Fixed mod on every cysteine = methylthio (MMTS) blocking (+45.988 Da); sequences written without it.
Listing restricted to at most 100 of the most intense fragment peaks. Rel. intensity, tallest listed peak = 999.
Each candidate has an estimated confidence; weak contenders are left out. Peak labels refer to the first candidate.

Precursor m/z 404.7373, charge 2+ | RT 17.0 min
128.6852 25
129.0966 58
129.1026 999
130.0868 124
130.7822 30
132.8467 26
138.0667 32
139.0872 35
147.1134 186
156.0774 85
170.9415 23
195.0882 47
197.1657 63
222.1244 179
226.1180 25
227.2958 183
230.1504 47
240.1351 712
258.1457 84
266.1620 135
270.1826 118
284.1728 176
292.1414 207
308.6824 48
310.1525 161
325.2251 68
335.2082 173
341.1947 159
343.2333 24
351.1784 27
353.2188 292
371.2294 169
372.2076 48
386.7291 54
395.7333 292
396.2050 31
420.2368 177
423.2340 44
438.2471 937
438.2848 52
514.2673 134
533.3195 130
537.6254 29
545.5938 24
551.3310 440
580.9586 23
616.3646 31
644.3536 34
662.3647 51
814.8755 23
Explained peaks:
147.11: y_1
284.17: y_2
341.19: y_3
438.25: y_4
551.33: y_5
258.15: b_2
371.23: b_3
662.36: b_6
129.10: y_1-H2O
130.09: y_1-NH3
266.16: y_2-H2O
420.24: y_4-H2O
240.14: b_2-H2O
353.22: b_3-H2O
644.35: b_6-H2O
230.15: a_2
343.23: a_3
395.73: parent-H2O 2+
195.09: int(GH)
292.14: int(PGH)
Top hit: EKLPGHK
Reliability: 0.99
Mods: none
Formula: C36H61N11O10
Mass error: -0.3 ppm
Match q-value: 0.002
Source protein: Dehydrin ERD14 (ERD14, P42763)
Location: 124-130
Protein's organism: Arabidopsis thaliana
Measured neutral mass: 807.460 Da
Order taken from the database: E1-K2

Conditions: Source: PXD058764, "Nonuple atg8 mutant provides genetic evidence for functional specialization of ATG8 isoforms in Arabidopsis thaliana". Taxon: Arabidopsis thaliana. Experimental condition: strain: Col-0; material: seedlings, 7-day-old; extract: streptavidin pull-down of biotinylated proteins, on-bead trypsin digest. Digested with trypsin. MS2 spectra: HCD, acquired on Orbitrap Exploris 480.